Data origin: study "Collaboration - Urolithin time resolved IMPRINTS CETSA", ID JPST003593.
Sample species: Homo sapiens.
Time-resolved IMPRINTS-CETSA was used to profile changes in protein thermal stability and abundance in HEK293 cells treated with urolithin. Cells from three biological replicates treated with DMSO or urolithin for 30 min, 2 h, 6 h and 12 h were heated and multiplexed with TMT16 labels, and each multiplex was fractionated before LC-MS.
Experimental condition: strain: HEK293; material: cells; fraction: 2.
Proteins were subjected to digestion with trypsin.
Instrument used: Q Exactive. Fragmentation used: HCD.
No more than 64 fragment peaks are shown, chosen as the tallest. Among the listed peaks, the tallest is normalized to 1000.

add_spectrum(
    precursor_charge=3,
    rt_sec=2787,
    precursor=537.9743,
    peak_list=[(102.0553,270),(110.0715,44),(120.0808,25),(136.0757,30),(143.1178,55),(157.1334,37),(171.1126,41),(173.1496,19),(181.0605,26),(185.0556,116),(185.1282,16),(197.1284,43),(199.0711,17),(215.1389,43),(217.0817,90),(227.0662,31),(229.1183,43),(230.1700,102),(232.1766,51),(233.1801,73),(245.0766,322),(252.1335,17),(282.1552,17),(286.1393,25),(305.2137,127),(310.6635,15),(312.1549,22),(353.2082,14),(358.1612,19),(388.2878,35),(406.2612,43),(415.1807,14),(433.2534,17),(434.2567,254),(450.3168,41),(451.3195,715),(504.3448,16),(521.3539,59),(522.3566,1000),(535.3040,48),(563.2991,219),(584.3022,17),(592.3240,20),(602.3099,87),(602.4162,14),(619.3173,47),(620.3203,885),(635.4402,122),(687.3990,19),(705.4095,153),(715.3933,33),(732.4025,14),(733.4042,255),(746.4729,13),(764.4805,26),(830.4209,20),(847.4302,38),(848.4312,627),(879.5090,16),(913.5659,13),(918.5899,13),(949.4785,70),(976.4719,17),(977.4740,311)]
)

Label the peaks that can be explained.
- 451.3195: y1
- 522.3566: y2
- 635.4402: y3
- 764.4805: y4
- 879.5090: y5
- 434.2567: b1
- 563.2991: b2
- 620.3203: b3
- 733.4042: b4
- 848.4312: b5
- 977.4740: b6
- 504.3448: y2-H2O
- 746.4729: y4-H2O
- 602.3099: b3-H2O
- 715.3933: b4-H2O
- 830.4209: b5-H2O
- 406.2612: a1
- 535.3040: a2
- 592.3240: a3
- 705.4095: a4
- 949.4785: a6
- 143.1178: int. GI-CO
- 157.1334: int. LA-CO
- 171.1126: int. GI
- 185.1282: int. LA
- 217.0817: int. DE-CO
- 227.0662: int. DE-H2O
- 229.1183: int. ID
- 245.0766: int. DE
- 286.1393: int. GID
- 358.1612: int. IDE
- 415.1807: int. EGID
- 102.0553: imm. E
- 305.2137: tag ion

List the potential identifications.
[TMTpro]-EEGIDELAK[TMTpro]
Estimated probability: 99%

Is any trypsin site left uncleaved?
The peptide contains none.

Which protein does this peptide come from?
Phosphoserine phosphatase (PSPH, P78330), residues 28 to 36.

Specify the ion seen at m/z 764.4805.
The peak at m/z 764.4805 comes from y4, that is, the last 4 residues (ELAK), charge 1+.